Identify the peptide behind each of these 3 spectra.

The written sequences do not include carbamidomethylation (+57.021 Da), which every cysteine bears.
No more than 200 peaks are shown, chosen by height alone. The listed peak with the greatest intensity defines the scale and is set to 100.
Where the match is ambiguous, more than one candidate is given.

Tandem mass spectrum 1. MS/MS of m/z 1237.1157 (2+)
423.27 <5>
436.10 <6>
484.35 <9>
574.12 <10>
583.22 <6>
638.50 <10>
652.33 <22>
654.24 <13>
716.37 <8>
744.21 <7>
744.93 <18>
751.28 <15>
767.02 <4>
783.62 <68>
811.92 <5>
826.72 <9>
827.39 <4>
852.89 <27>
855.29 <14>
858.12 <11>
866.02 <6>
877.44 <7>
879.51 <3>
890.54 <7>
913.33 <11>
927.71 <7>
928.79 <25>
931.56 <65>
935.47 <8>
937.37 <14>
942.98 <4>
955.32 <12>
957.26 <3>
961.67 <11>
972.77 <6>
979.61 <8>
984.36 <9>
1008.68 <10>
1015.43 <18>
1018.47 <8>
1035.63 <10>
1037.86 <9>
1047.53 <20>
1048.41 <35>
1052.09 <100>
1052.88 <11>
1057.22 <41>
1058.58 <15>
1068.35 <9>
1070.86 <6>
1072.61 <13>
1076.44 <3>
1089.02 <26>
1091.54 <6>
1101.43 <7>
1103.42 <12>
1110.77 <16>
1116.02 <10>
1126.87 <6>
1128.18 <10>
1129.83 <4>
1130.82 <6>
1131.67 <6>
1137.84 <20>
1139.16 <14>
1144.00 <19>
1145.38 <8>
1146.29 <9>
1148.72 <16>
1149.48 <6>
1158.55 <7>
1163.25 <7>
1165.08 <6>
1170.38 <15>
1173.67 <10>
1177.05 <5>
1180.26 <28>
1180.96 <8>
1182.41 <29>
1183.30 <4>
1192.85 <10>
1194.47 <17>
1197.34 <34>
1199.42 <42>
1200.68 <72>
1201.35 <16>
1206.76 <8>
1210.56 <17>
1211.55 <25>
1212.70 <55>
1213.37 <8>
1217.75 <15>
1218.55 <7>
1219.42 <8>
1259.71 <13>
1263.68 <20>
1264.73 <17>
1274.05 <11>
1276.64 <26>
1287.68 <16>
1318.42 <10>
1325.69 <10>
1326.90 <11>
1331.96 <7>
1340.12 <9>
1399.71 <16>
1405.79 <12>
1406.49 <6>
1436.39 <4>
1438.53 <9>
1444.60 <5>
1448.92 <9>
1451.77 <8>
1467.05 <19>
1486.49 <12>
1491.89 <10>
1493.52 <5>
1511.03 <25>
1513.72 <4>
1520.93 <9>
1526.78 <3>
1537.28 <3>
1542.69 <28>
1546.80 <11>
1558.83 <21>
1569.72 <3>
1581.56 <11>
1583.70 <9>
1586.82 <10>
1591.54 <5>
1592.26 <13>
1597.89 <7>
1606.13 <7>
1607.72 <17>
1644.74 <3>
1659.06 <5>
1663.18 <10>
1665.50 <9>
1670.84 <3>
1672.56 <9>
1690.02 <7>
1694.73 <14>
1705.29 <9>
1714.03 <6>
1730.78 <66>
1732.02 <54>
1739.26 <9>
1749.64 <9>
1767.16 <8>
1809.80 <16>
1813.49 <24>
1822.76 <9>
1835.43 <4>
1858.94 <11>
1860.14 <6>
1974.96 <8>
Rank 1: VVGDPFKPEVEQGPQVDETQFK
How sure: strong
Lower-ranked matches: none
Identified fragments:
y5	652.33
y9	1091.54
y10	1148.72
y11	1276.64
y12	1405.79
y15	1730.78
y15(2+)	866.02
y16	1858.94
y18(2+)	1052.09
b11	1197.34
b12	1325.69
b15	1607.72

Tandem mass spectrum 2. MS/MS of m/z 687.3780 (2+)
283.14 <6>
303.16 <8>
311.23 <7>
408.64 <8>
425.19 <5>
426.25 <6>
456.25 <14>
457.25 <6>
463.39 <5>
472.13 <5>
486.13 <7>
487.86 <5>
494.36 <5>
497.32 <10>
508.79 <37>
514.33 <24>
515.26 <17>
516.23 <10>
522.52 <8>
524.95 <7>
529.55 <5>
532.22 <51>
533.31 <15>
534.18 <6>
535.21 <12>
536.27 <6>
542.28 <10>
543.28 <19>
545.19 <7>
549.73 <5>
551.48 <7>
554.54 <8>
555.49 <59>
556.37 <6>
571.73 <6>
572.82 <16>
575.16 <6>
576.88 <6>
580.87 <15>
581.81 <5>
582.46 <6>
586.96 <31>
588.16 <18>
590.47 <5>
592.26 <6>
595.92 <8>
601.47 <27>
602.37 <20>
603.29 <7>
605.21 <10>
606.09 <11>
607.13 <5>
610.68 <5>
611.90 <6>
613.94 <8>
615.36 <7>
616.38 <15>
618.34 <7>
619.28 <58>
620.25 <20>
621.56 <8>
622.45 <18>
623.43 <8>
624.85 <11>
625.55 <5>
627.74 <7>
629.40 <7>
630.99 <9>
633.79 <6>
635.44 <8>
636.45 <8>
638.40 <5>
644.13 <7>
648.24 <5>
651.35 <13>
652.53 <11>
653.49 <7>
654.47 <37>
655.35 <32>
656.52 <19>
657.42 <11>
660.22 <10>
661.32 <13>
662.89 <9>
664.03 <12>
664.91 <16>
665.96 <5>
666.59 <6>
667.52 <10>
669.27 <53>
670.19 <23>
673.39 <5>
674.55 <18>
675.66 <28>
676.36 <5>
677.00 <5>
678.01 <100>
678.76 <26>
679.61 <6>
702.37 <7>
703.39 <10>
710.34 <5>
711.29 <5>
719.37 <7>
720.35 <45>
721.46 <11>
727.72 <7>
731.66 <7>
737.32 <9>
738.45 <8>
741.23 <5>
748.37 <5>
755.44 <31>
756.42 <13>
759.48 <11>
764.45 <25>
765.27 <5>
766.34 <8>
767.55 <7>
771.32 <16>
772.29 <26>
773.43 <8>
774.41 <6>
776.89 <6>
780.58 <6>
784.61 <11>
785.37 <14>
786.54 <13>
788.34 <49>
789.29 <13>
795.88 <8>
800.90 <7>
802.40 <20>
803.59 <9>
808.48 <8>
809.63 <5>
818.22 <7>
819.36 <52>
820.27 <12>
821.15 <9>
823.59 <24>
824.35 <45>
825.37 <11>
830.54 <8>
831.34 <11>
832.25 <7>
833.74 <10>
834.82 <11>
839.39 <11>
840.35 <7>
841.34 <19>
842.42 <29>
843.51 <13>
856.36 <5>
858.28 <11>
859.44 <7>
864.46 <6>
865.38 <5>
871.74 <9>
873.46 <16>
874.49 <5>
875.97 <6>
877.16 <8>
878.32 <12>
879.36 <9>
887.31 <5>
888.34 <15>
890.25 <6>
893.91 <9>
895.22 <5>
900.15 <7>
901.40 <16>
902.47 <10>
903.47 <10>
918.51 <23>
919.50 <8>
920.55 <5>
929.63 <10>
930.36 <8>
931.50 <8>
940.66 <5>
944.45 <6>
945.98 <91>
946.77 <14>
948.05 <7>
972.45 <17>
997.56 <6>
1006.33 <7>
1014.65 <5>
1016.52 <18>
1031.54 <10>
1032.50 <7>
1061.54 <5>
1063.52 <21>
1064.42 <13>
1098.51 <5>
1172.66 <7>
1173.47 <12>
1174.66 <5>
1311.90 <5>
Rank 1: NVELVVTSPLM(+15.99)R
How sure: very strong
Lower-ranked matches: none
Identified fragments:
y4	532.22
y5	619.28
y6	720.35
y7	819.36
y8	918.51
y9	1031.54
b4	456.25
b5	555.49
b6	654.47
b7	755.44
b8	842.42
y6-H2O	702.37
y7-NH3	802.40
b8-H2O	824.35
prec-H2O(2+)	678.01
y4+i	533.31
b5+i	556.37
y5+i	620.25
y6+i	721.46
b7+i	756.42
y7-NH3+i	803.59
y7+i	820.27
b8+i	843.51
y8+i	919.50
y9+i	1032.50

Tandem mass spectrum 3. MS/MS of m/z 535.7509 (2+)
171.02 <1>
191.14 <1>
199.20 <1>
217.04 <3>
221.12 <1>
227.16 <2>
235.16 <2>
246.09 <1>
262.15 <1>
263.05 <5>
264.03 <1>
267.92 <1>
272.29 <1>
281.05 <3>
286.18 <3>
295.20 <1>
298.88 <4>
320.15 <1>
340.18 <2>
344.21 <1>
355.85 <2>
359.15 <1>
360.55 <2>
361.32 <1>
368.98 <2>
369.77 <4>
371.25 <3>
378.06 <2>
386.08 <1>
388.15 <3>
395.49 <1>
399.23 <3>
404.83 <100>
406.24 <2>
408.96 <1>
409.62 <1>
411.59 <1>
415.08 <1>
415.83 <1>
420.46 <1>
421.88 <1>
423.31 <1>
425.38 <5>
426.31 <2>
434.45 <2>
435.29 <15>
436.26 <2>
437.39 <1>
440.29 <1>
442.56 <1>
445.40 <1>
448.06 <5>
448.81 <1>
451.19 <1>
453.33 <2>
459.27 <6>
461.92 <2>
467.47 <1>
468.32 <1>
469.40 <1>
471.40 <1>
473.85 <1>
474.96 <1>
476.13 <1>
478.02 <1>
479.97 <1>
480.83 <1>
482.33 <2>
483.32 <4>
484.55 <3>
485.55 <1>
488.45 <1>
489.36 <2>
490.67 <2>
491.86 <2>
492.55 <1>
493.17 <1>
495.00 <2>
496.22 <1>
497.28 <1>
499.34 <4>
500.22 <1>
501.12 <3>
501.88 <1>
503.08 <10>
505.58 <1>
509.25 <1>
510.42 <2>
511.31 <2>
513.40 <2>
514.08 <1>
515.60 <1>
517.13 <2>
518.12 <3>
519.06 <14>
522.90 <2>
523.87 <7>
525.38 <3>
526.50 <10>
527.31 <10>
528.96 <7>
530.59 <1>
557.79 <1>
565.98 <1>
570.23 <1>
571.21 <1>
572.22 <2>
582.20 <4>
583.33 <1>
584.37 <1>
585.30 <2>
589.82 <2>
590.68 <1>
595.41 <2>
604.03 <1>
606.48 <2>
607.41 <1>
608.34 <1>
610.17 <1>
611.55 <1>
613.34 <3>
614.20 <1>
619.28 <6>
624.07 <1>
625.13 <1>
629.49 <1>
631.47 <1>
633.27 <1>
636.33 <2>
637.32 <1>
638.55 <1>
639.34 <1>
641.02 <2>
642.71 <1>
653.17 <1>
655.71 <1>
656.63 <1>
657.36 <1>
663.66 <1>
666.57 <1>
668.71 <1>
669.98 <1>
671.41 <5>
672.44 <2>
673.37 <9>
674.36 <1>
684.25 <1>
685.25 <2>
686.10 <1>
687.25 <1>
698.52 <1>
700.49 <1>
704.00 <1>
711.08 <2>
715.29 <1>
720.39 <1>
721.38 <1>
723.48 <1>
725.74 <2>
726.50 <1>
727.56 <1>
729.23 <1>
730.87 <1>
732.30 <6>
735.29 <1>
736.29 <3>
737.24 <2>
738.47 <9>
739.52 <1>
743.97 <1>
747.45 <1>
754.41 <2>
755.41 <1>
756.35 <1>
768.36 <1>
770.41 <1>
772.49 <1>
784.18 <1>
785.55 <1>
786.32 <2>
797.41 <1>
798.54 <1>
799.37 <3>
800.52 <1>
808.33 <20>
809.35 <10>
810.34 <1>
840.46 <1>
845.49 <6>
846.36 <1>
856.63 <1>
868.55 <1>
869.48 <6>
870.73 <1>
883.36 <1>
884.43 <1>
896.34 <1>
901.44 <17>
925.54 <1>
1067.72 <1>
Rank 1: FDPEFYPR
How sure: very strong
Lower-ranked matches: none
Identified fragments:
y3	435.29
y4	582.20
y6	808.33
y6(2+)	404.83
b2	263.05
b6	799.37
a2	235.16
prec-H2O(2+)	526.50
y3+i	436.26
y4+i	583.33
b6+i	800.52
y6+i	809.35

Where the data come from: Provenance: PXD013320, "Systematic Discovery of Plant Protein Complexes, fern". The sample comes from Ceratopteris richardii. Proteins were subjected to digestion with trypsin. The experiment used Orbitrap Fusion as its mass spectrometer. Expect fragment mass errors of up to 0.5 m/z.